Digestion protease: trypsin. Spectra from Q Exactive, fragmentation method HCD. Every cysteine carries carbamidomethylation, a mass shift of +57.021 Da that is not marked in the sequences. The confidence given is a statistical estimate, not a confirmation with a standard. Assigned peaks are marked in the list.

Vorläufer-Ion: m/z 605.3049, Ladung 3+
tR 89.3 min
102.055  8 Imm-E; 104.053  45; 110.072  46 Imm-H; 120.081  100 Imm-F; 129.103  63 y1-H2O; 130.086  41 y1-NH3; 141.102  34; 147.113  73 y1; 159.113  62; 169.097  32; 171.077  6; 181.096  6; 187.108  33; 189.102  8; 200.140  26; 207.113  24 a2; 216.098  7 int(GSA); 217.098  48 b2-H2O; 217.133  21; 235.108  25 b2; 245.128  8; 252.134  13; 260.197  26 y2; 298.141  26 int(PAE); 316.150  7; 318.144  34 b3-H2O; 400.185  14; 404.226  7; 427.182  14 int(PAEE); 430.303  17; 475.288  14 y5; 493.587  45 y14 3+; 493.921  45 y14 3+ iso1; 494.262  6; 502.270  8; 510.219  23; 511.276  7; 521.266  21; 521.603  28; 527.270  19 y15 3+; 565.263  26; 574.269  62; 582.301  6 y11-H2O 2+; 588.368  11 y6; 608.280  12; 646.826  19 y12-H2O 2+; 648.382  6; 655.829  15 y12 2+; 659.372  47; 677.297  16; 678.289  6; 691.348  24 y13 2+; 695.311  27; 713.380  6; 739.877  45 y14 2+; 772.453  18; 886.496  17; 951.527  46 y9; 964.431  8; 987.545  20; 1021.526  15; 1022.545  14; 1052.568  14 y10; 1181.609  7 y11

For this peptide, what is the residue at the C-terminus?
That is lysine (K).

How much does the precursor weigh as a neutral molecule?
Taking the proton mass 1.00728 off the m/z and then multiplying by 3 gives 1812.893 Da.

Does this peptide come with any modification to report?
None to report.

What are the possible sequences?
FSTPAEETPEHLGSALK
Estimated confidence: firm